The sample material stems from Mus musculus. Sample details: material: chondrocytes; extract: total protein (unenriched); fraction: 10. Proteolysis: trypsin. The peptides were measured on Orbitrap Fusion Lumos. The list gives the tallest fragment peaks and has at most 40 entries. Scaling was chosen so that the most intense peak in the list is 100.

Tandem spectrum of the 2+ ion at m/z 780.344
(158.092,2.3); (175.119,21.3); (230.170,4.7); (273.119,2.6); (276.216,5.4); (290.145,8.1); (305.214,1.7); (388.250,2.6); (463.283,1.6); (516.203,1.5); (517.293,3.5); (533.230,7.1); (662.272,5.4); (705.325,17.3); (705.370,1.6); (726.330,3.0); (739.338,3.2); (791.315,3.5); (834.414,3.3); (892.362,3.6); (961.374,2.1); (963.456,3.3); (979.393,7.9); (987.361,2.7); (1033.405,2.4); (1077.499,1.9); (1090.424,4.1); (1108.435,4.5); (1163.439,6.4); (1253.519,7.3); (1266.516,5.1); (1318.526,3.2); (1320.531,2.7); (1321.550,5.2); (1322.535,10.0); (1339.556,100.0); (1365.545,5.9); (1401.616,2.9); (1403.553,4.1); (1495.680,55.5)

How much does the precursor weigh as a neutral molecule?
1558.673 Da, which is the difference m/z − 1.00728 multiplied by 2.

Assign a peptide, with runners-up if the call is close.
  (+304.21)-M(+15.99)ESTEENEDR	99%

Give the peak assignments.
y1-NH3 = 158.092 | y1 = 175.119 | y2-NH3 = 273.119 | y2 = 290.145 | intact tag = 305.214 | y4-NH3 = 516.203 | b2-CH4SO = 517.293 | y4 = 533.230 | y5 = 662.272 | b4-CH4SO = 705.370 | y6 = 791.315 | b5-CH4SO = 834.414 | y7 = 892.362 | y8-H2O = 961.374 | b6-CH4SO = 963.456 | y8 = 979.393 | b7-CH4SO = 1077.499 | y9-H2O = 1090.424 | y9 = 1108.435 | b8-NH3 = 1253.519

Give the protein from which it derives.
Protein PML (Pml, Q60953), residues 501 to 510.

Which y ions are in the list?
y1, y2, y4, y5, y6, y7, y8 and y9.